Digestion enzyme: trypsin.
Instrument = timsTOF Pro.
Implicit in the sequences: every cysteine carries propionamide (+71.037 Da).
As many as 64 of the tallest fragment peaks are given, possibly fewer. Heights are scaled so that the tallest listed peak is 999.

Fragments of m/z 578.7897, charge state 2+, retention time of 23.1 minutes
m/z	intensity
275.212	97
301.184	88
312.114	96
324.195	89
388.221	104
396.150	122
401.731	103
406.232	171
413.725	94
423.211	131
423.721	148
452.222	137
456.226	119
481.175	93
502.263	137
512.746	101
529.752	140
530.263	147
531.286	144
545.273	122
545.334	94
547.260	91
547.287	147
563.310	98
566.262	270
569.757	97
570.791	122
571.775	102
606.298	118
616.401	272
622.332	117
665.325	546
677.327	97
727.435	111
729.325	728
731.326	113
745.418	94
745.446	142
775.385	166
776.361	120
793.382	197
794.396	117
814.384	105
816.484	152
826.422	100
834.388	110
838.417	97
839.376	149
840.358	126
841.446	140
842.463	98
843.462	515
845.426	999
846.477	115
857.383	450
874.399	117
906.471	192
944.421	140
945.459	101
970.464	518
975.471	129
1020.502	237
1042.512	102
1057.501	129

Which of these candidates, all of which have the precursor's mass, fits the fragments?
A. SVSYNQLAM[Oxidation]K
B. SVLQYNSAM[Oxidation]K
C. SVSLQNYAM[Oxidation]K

Option B: SVLQYNSAM[Oxidation]K. Totals of matched b and y ions: 1 for A, 5 for B and 1 for C.

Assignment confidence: firm
Marked peaks: [(729.325, "y6"), (665.325, "y6-CH4SO"), (970.464, "y8"), (857.383, "y7"), (566.262, "y5"), (793.382, "y7-CH4SO"), (906.471, "y8-CH4SO"), (839.376, "y7-H2O"), (452.222, "y4"), (502.263, "y5-CH4SO"), (840.358, "y7-NH3"), (388.221, "y4-CH4SO")]